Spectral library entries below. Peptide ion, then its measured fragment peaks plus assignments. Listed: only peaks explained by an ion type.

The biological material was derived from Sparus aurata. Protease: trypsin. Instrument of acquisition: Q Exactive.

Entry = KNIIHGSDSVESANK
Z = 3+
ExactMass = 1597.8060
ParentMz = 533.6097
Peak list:
129.103  10000 [y1-H2O]
130.087  2700 [y1-NH3]
147.113  3953 [y1]
226.119  1659 [b2-NH3]
244.130  1119 [y2-NH3]
261.156  1592 [y2]
419.227  995 [y4]
469.315  1093 [b4]
548.269  859 [y5]
565.759  1074 [y11^2]
849.396  848 [y8]
993.449  1023 [y10]
Confidence: 99%